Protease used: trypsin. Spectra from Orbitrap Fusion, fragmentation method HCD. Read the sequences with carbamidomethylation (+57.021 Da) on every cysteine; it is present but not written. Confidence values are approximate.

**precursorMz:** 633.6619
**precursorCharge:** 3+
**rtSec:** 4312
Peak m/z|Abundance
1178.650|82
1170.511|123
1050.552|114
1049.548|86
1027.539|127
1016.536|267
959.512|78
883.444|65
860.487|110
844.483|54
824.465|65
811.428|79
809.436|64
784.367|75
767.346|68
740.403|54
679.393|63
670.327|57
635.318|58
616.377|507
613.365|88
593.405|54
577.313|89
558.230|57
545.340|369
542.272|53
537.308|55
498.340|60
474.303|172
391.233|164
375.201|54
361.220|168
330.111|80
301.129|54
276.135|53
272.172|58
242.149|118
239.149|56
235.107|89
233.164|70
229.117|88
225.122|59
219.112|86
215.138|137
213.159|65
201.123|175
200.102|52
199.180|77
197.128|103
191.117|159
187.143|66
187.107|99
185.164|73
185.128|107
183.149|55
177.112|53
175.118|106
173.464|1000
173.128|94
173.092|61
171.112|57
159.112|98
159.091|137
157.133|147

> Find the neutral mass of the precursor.
From (m/z − 1.00728) × 3 we get 1897.964 Da.

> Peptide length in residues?
Length: 18 residues.

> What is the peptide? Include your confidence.
VAWNAQNVGDDLAALSVR, 99%

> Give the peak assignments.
{"175.118": "y1 +R", "361.220": "y3 +SV", "474.303": "y4 +L", "545.340": "y5 +A", "616.377": "y6 +A", "844.483": "y8 +DL", "959.512": "y9 +D", "1016.536": "y10 +G", "171.112": "b2 +VA", "542.272": "b5 +WNA", "670.327": "b6 +Q", "784.367": "b7 +N", "883.444": "b8 +V", "1170.511": "b11 +GDD", "767.346": "b7-17", "159.091": "imm. W"}

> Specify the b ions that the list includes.
b2, b5, b6, b7, b8 and b11.

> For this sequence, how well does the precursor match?
Calc. m/z 633.6622, error -0.4 ppm.

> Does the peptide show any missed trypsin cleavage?
None.

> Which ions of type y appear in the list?
y1, y3, y4, y5, y6, y8, y9 and y10.